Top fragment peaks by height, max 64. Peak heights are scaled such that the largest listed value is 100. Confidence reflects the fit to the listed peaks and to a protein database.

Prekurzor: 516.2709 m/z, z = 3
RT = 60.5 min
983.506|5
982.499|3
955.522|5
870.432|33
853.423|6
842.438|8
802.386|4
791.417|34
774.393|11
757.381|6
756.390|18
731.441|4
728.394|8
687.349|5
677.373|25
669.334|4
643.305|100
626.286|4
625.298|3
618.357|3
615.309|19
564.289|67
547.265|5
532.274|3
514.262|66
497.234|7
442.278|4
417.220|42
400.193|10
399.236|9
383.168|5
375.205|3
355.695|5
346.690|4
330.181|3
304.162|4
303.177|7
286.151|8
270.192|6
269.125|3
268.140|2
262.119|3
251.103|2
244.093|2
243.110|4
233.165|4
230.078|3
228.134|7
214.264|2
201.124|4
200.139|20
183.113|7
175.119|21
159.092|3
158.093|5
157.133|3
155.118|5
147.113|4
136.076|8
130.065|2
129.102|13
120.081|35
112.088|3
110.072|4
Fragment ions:
mz,ion
175.119,y1
303.177,y2
417.220,y3
564.289,y4
677.373,y5
791.417,y6
270.192,b2
399.236,b3
514.262,b4
643.305,b5
756.390,b6
870.432,b7
158.093,y1-NH3
286.151,y2-NH3
400.193,y3-NH3
547.265,y4-NH3
774.393,y6-NH3
497.234,b4-NH3
625.298,b5-H2O
615.309,a5
728.394,a6
842.438,a7
200.139,int IN-CO
228.134,int IN
243.110,int NQ
262.119,int FN
375.205,int NLF
112.088,Imm-R-NH3
120.081,Imm-F
First choice: RLEDEINLFNQR, probability 99%
PTMs: none | Elemental formula: C66H107N21O22 | Backbone bonds with an ion: 10 of 11 | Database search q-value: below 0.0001 | Protein: Septin (DPMN_159526, A0A9D4IMX2) | Location: 406-417 | Species: Dreissena polymorpha | Measured neutral mass: 1545.791 Da

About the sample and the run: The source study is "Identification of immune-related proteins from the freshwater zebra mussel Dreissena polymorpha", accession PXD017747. In terms of species, the sample is from Dreissena polymorpha. Proteolysis: trypsin. MS/MS acquired on Q Exactive HF.